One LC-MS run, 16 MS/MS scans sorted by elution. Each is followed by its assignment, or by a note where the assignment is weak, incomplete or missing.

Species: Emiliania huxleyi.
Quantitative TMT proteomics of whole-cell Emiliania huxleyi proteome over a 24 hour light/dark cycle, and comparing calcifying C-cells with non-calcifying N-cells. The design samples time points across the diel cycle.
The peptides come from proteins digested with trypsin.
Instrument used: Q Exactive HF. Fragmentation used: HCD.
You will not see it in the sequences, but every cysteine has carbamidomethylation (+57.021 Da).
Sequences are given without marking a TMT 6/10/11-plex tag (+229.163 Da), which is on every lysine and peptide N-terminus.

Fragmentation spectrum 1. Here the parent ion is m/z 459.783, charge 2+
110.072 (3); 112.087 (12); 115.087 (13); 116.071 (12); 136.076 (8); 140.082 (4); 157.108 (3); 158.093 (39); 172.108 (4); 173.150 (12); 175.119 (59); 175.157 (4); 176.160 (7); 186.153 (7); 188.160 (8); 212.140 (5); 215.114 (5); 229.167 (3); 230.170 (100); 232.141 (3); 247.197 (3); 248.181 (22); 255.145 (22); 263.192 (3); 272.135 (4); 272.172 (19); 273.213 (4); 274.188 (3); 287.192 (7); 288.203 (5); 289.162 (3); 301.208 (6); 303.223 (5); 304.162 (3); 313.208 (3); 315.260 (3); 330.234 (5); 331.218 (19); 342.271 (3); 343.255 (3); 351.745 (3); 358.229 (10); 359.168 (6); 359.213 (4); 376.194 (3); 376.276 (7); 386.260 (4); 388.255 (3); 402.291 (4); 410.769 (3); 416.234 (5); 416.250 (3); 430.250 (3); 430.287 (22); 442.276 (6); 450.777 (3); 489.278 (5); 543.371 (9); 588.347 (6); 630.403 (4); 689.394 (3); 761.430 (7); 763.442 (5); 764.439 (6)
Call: TVISGGR
Estimated confidence: 90%
Modified residues: only the fixed ones; Backbone bonds with an ion: 6 of 6
Annotation: 175.119 = y1 | 232.141 = y2 | 289.162 = y3 | 376.194 = y4 | 489.278 = y5 | 588.347 = y6 | 331.218 = b1 | 430.287 = b2 | 543.371 = b3 | 630.403 = b4 | 157.108 = y1-H2O | 158.093 = y1-NH3 | 215.114 = y2-NH3 | 272.135 = y3-NH3 | 359.168 = y4-NH3 | 303.223 = a1 | 402.291 = a2 | 450.777 = parent-H2O 2+ | 112.087 = imm(R-NH3) | 230.170 = whole tag

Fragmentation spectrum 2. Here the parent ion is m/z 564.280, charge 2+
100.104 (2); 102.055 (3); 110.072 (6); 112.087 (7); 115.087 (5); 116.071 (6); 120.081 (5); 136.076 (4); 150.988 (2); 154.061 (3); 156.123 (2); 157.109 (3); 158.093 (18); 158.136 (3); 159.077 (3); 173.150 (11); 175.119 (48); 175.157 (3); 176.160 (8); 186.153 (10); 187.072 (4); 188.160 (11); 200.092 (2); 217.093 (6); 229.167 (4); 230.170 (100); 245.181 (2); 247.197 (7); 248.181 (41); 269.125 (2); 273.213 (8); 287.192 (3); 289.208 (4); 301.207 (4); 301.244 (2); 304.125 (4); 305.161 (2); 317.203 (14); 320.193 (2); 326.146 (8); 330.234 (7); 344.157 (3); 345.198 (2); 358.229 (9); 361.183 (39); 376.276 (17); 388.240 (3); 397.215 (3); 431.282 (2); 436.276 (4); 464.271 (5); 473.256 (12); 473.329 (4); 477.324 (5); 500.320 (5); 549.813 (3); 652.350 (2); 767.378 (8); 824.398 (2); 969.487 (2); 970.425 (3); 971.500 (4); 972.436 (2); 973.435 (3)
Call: unassigned

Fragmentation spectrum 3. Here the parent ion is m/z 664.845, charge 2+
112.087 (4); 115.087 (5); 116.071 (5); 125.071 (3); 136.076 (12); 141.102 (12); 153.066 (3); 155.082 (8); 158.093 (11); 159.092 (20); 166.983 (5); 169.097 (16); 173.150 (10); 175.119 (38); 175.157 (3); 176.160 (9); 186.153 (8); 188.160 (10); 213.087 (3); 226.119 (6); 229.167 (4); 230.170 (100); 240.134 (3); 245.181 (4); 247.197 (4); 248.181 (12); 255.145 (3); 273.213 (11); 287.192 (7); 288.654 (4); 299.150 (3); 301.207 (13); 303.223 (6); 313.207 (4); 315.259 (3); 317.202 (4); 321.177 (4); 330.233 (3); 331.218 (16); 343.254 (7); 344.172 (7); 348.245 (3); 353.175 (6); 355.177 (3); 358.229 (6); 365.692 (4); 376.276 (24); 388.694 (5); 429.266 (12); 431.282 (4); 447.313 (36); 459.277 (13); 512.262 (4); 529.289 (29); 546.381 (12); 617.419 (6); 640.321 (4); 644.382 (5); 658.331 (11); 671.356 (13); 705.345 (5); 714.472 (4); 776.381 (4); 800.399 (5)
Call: TQPDEPAWR
Estimated confidence: 80%
Annotation: 175.119 = y1 | 529.289 = y4 | 658.331 = y5 | 331.218 = b1 | 459.277 = b2 | 671.356 = b4 | 800.399 = b5 | 158.093 = y1-NH3 | 344.172 = y2-NH3 | 512.262 = y4-NH3 | 640.321 = y5-H2O | 303.223 = a1 | 431.282 = a2 | 355.177 = int PAW | 112.087 = imm(R-NH3) | 159.092 = imm(W) | 230.170 = whole tag

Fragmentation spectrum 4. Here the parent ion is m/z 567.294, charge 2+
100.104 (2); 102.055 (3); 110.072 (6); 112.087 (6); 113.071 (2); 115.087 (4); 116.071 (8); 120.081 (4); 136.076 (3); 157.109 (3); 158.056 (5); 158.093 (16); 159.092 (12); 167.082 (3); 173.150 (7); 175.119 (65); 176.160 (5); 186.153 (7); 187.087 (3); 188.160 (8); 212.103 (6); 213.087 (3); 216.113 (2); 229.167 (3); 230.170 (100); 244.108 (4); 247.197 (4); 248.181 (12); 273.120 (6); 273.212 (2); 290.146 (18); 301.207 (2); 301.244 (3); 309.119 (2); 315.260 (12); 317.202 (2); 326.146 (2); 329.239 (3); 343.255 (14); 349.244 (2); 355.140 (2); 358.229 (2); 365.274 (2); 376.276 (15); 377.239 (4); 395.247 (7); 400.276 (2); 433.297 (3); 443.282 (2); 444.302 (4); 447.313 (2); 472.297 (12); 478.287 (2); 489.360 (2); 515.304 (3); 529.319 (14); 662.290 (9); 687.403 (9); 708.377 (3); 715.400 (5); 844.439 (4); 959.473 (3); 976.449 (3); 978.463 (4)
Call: IEGWEDR
Estimated confidence: 85%
Modified residues: only the fixed ones; Backbone bonds with an ion: 6 of 6
Annotation: 175.119 = y1 | 290.146 = y2 | 662.290 = y5 | 343.255 = b1 | 472.297 = b2 | 529.319 = b3 | 715.400 = b4 | 844.439 = b5 | 959.473 = b6 | 157.109 = y1-H2O | 158.093 = y1-NH3 | 273.120 = y2-NH3 | 315.260 = a1 | 444.302 = a2 | 687.403 = a4 | 102.055 = imm(E) | 112.087 = imm(R-NH3) | 159.092 = imm(W) | 230.170 = whole tag

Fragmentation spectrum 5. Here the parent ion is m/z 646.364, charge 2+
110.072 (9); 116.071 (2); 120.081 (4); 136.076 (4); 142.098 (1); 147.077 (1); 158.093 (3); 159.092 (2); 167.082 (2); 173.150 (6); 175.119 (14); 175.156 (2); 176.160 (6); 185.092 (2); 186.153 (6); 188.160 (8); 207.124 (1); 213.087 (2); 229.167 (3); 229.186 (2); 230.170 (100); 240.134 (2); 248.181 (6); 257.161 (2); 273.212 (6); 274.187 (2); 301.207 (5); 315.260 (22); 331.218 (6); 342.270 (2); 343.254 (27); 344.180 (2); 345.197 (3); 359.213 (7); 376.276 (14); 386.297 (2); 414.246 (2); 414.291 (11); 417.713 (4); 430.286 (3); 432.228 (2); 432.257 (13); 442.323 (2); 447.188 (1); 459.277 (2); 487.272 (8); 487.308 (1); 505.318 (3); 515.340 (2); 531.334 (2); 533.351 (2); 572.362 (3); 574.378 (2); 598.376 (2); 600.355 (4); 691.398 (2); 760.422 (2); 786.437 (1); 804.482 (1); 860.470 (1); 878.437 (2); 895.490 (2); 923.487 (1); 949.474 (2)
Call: IAPSFDGTVR
Estimated confidence: 80%
Annotation: 175.119 = y1 | 274.187 = y2 | 432.257 = y4 | 878.437 = y8 | 949.474 = y9 | 343.254 = b1 | 414.291 = b2 | 598.376 = b4 | 860.470 = b6 | 158.093 = y1-NH3 | 257.161 = y2-NH3 | 414.246 = y4-H2O | 315.260 = a1 | 386.297 = a2 | 447.188 = int PSFD | 120.081 = imm(F) | 230.170 = whole tag

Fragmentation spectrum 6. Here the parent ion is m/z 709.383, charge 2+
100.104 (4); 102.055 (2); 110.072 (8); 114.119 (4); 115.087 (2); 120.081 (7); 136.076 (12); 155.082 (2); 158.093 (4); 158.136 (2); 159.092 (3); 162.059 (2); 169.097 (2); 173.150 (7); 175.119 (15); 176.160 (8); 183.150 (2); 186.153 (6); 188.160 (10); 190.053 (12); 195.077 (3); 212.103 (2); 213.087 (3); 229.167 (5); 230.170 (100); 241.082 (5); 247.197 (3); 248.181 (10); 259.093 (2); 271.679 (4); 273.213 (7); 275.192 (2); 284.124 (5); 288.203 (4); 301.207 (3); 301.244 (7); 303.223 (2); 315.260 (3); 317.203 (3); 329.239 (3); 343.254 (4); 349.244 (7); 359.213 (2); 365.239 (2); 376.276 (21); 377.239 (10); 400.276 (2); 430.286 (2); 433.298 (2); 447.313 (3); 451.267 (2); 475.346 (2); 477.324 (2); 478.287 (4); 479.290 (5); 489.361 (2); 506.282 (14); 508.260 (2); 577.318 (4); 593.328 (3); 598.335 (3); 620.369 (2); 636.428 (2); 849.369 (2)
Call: FEATFGCK
Estimated confidence: 40%
Annotation: 376.276 = y1 | 593.328 = y3 | 377.239 = b1 | 506.282 = b2 | 577.318 = b3 | 349.244 = a1 | 478.287 = a2 | 102.055 = imm(E) | 120.081 = imm(F) | 230.170 = whole tag

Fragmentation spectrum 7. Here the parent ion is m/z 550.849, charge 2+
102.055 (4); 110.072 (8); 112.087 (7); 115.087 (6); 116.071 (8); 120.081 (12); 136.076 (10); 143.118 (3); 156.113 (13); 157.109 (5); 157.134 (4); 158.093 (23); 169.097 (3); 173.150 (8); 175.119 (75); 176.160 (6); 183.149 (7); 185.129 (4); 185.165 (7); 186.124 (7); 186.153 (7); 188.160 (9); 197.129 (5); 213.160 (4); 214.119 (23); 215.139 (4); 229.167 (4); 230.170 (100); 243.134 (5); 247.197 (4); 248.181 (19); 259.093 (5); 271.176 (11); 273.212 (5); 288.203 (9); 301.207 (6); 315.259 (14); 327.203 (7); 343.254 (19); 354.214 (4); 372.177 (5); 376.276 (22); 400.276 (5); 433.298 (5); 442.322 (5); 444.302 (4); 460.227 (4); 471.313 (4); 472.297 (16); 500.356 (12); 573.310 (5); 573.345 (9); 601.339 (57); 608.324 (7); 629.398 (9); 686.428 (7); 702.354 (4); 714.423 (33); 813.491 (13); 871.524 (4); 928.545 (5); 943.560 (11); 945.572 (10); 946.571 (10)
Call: LEELVLR
Estimated confidence: 85%
Modified residues: only the fixed ones; Backbone bonds with an ion: 6 of 6
Annotation: 175.119 = y1 | 288.203 = y2 | 500.356 = y4 | 629.398 = y5 | 343.254 = b1 | 472.297 = b2 | 601.339 = b3 | 714.423 = b4 | 813.491 = b5 | 157.109 = y1-H2O | 158.093 = y1-NH3 | 271.176 = y2-NH3 | 315.259 = a1 | 444.302 = a2 | 573.345 = a3 | 686.428 = a4 | 185.165 = int LV-CO | 213.160 = int LV | 215.139 = int EL-CO | 243.134 = int EL | 259.093 = int EE | 372.177 = int EEL | 102.055 = imm(E) | 112.087 = imm(R-NH3) | 230.170 = whole tag

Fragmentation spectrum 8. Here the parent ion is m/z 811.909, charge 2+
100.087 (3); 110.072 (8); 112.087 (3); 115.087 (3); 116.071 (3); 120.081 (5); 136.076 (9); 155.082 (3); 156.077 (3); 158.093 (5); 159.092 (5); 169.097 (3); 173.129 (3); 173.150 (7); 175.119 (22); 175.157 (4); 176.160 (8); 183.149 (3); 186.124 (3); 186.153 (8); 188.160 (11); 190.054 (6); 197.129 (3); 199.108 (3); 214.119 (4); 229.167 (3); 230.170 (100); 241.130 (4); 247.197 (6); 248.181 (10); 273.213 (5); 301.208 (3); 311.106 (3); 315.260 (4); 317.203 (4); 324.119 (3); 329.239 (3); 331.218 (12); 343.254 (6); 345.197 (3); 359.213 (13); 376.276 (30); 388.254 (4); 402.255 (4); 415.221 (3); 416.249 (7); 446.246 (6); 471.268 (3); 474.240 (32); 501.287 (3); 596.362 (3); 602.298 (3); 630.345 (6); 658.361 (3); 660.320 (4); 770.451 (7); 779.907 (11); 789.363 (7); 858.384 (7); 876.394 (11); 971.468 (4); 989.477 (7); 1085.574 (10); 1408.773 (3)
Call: EDWESIVNVM[Oxidation]R
Estimated confidence: 90%
Modified residues: oxidation on M10; Backbone bonds with an ion: 7 of 10; Source protein: 60S acidic ribosomal protein P0 (EMIHUDRAFT_456254, R1D864); Residues: 74-84; Organism: Emiliania huxleyi
Annotation: 175.119 = y1 | 359.213 = b1 | 474.240 = b2 | 660.320 = b3 | 789.363 = b4 | 876.394 = b5 | 989.477 = b6 | 158.093 = y1-NH3 | 471.268 = y4-CH4SO | 770.451 = y7-CH4SO | 1085.574 = y9-CH4SO | 858.384 = b5-H2O | 971.468 = b6-H2O | 331.218 = a1 | 446.246 = a2 | 779.907 = parent-CH4SO 2+ | 112.087 = imm(R-NH3) | 159.092 = imm(W) | 230.170 = whole tag

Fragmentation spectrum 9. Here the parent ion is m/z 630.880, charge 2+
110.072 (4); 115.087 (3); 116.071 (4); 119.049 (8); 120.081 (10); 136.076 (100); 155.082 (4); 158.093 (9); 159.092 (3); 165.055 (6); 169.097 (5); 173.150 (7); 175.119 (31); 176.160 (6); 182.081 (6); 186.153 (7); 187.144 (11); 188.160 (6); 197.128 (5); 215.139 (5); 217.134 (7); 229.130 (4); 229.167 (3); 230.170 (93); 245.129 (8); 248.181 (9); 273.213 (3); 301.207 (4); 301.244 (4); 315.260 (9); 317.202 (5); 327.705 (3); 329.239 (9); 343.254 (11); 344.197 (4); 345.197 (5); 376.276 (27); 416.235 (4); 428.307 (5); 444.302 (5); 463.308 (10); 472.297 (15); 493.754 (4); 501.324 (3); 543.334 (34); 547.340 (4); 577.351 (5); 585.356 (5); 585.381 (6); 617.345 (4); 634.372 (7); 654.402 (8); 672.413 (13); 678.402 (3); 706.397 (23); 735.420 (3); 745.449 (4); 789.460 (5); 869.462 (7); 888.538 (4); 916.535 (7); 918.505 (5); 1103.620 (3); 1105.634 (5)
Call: LELSPFVAR
Estimated confidence: 90%
Modified residues: only the fixed ones; Backbone bonds with an ion: 6 of 8
Annotation: 175.119 = y1 | 789.460 = y7 | 918.505 = y8 | 343.254 = b1 | 472.297 = b2 | 585.381 = b3 | 672.413 = b4 | 916.535 = b6 | 158.093 = y1-NH3 | 229.130 = y2-NH3 | 654.402 = b4-H2O | 315.260 = a1 | 444.302 = a2 | 888.538 = a6 | 344.197 = int PFV | 120.081 = imm(F) | 230.170 = whole tag
Another precursor seems to contribute: VVDYYATLTGNSK/3 at m/z 630.35, with 376.276 = y1 | 428.307 = b2 | 463.308 = y2 | 543.334 = b3 | 577.351 = y3 | 634.372 = y4 | 706.397 = b4 | 735.420 = y5 | 869.462 = b5

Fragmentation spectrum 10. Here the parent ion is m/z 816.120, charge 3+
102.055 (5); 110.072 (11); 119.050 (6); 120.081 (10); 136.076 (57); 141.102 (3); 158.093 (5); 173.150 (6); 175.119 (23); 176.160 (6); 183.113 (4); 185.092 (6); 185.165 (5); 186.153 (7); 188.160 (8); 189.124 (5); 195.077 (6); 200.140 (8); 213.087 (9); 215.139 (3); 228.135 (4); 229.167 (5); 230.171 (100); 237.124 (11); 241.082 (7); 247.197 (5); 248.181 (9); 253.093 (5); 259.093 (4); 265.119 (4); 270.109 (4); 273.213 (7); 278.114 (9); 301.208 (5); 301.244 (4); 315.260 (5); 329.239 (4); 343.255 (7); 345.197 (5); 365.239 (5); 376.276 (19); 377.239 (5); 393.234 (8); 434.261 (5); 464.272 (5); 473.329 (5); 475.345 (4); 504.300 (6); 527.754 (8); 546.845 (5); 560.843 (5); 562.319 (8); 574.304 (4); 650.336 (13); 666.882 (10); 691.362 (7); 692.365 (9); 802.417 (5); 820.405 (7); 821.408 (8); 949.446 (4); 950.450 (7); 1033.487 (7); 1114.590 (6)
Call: YAADKLPDATVTTYGFVR
Estimated confidence: 85%
Modified residues: only the fixed ones; Backbone bonds with an ion: 7 of 17; Source protein: F-actin-capping protein subunit alpha (EMIHUDRAFT_111466, R1FKR8); Residues: 139-156; Organism: Emiliania huxleyi
Annotation: 175.119 = y1 | 1114.590 = y10 | 393.234 = b1 | 464.272 = b2 | 650.336 = b4 | 504.300 = b5 2+ | 560.843 = b6 2+ | 666.882 = b8 2+ | 158.093 = y1-NH3 | 365.239 = a1 | 120.081 = imm(F) | 136.076 = imm(Y) | 230.171 = whole tag

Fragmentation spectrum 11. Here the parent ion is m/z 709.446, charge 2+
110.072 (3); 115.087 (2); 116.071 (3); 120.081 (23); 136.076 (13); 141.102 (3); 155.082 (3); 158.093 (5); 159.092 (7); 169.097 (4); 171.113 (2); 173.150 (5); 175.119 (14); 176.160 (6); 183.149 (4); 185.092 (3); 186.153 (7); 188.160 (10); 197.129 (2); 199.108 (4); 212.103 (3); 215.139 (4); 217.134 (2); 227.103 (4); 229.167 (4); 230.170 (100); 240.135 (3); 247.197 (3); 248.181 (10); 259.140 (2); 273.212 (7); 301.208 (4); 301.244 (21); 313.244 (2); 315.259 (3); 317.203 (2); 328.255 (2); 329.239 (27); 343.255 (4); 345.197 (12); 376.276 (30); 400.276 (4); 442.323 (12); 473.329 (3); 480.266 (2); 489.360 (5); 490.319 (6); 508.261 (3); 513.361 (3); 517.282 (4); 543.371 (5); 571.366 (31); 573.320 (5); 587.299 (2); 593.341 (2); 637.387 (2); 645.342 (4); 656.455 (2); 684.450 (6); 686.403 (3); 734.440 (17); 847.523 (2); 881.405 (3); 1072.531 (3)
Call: VIEIPFNK
Estimated confidence: 95%
Modified residues: only the fixed ones; Backbone bonds with an ion: 7 of 7; Source protein: WW domain-containing protein (EMIHUDRAFT_233069, R1FAS9); Residues: 124-131; Organism: Emiliania huxleyi
Annotation: 376.276 = y1 | 490.319 = y2 | 637.387 = y3 | 734.440 = y4 | 847.523 = y5 | 329.239 = b1 | 442.323 = b2 | 571.366 = b3 | 684.450 = b4 | 301.244 = a1 | 543.371 = a3 | 656.455 = a4 | 120.081 = imm(F) | 230.170 = whole tag

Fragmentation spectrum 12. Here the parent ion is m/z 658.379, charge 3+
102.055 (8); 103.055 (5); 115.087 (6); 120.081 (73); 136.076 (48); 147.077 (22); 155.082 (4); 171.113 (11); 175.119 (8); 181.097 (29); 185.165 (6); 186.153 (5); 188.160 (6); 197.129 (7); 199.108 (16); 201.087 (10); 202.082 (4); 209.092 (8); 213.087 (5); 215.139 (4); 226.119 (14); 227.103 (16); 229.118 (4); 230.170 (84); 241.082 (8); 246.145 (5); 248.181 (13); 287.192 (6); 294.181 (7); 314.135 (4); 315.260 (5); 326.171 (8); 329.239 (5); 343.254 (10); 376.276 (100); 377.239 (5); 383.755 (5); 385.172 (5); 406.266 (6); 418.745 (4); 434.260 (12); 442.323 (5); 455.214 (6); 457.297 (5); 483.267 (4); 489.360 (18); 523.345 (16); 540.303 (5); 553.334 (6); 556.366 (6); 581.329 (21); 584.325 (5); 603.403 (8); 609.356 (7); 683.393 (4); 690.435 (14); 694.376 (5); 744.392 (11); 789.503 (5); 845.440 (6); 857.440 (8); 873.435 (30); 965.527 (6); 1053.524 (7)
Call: GFFYEPTIVSNIK
Estimated confidence: 99%
Modified residues: only the fixed ones; Backbone bonds with an ion: 10 of 12; Source protein: Putative aldehyde dehydrogenase (ALDH6, R1E458); Residues: 351-363; Organism: Emiliania huxleyi
Annotation: 376.276 = y1 | 489.360 = y2 | 603.403 = y3 | 690.435 = y4 | 789.503 = y5 | 287.192 = b1 | 434.260 = b2 | 581.329 = b3 | 744.392 = b4 | 873.435 = b5 | 1053.524 = b7-H2O | 406.266 = a2 | 553.334 = a3 | 845.440 = a5 | 171.113 = int PT-CO | 181.097 = int PT-H2O | 197.129 = int TI-H2O | 199.108 = int PT | 202.082 = int SN | 209.092 = int EP-H2O | 215.139 = int TI | 227.103 = int EP | 102.055 = imm(E) | 120.081 = imm(F) | 136.076 = imm(Y) | 230.170 = whole tag

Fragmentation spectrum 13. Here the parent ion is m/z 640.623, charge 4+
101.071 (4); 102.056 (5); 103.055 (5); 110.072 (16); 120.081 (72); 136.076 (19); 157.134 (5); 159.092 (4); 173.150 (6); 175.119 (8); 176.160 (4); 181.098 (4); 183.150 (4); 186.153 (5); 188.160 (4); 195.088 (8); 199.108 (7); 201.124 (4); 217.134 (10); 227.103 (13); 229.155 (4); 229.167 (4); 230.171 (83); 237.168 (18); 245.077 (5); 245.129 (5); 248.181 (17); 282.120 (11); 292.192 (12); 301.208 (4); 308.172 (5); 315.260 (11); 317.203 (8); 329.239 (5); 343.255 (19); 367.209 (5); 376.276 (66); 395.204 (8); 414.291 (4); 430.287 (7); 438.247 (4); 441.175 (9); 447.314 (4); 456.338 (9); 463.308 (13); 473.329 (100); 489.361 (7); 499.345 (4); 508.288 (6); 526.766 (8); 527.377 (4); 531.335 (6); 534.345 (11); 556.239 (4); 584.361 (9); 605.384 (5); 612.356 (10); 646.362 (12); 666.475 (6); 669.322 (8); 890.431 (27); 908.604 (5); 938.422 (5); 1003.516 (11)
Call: no peptide assigned

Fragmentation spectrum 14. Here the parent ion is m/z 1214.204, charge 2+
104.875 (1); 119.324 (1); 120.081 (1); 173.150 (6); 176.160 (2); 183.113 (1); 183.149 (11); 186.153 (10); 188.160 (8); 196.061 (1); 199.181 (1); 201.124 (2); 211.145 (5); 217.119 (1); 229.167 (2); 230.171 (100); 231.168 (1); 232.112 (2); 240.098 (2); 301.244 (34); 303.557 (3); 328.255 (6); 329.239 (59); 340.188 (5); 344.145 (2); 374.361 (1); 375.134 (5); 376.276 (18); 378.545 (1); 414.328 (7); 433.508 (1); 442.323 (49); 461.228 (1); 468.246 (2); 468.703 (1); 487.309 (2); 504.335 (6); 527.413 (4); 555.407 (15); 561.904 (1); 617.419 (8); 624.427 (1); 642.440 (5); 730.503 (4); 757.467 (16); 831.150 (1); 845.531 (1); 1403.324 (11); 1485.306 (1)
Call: VLISDPIEQVCVDILQK
Estimated confidence: 99%
Modified residues: only the fixed ones; Backbone bonds with an ion: 10 of 16
Annotation: 376.276 = y1 | 504.335 = y2 | 617.419 = y3 | 730.503 = y4 | 845.531 = y5 | 329.239 = b1 | 442.323 = b2 | 555.407 = b3 | 642.440 = b4 | 757.467 = b5 | 487.309 = y2-NH3 | 624.427 = b4-H2O | 301.244 = a1 | 414.328 = a2 | 527.413 = a3 | 183.113 = int IS-H2O | 183.149 = int PI-CO | 201.124 = int IS | 211.145 = int PI | 340.188 = int PIE | 375.134 = int CVD | 468.246 = int PIEQ | 230.171 = whole tag

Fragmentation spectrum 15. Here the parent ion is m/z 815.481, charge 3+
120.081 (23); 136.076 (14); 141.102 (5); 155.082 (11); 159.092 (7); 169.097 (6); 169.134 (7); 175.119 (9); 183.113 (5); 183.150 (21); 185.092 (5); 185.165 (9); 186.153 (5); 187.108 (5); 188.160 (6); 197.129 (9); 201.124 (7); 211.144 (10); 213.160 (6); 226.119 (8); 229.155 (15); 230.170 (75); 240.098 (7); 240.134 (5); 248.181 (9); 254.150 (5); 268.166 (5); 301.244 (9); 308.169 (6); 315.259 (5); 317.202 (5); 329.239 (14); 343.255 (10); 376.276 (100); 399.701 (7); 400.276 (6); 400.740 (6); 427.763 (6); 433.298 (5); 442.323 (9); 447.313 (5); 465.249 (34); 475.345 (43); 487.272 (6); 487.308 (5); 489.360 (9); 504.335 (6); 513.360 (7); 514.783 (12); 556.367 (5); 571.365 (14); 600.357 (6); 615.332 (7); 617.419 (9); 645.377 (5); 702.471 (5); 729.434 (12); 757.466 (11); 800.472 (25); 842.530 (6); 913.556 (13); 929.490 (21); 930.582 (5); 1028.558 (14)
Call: VAITDAIITALGM[Oxidation]SPQQLK
Estimated confidence: 98%
Modified residues: oxidation on M13; Backbone bonds with an ion: 10 of 18
Annotation: 376.276 = y1 | 489.360 = y2 | 617.419 = y3 | 842.530 = y5 | 329.239 = b1 | 400.276 = b2 | 513.360 = b3 | 729.434 = b5 | 800.472 = b6 | 913.556 = b7 | 301.244 = a1 | 230.170 = whole tag

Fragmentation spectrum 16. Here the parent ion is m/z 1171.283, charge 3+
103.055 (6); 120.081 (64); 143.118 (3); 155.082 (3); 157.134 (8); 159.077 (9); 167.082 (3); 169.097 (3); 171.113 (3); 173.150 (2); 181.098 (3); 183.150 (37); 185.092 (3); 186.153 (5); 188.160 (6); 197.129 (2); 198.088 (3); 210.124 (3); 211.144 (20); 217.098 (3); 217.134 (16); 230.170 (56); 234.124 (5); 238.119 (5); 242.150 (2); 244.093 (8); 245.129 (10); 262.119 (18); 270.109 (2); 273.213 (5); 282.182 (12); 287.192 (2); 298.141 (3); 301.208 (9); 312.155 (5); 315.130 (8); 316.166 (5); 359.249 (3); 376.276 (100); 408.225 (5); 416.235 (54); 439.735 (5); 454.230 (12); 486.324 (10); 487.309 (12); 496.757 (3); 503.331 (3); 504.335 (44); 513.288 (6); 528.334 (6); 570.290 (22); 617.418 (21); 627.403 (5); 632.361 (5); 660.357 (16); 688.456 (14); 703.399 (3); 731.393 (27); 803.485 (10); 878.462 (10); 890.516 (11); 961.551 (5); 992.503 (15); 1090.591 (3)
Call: not identified